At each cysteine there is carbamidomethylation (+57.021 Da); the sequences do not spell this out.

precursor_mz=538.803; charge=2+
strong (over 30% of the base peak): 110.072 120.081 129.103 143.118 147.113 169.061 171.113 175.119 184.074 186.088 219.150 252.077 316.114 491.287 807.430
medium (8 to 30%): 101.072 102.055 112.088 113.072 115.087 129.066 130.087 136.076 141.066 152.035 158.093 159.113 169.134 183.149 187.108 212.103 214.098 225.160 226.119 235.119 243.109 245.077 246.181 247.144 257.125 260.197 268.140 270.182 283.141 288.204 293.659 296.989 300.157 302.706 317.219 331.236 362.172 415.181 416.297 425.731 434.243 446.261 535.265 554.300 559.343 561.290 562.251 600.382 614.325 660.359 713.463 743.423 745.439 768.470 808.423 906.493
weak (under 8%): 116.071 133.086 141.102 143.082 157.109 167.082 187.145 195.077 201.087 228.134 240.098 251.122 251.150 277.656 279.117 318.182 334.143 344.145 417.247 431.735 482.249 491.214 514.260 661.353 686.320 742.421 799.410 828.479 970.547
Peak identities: 102.06 E immonium | 120.08 F immonium | 129.10 y1-H2O | 130.09 y1-NH3 | 143.12 a2 | 147.11 y1 | 171.11 b2 | 246.18 y2 | 270.18 b3 | 300.16 internal-EAV | 316.11 internal-DEA | 317.22 y3 | 318.18 internal-AVF | 344.15 internal-VDE | 362.17 internal-FVD | 415.18 internal-VDEA | 417.25 b4 | 446.26 y4 | 491.21 internal-FVDE | 561.29 y5 | 660.36 y6 | 807.43 y7 | 906.49 y8
Shortlist:
1. VAVFVDEAVK - 99%
Modified residues: none; Explained intensity: 38%; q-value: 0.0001; Stretches of unproven order: V1-A2

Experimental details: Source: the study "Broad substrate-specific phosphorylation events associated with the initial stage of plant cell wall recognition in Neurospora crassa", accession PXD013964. The sample was obtained from Neurospora crassa. Sample details: strain: FGSC 2489; genotype: wild type; medium: Vogel's salts, pre-grown on 2% sucrose; treatment: glucomannodextrins; dose: 2 mM; time: 2 minute; extract: IMAC phosphopeptide enrichment. The protease used was trypsin. The experiment used Q Exactive as its mass spectrometer.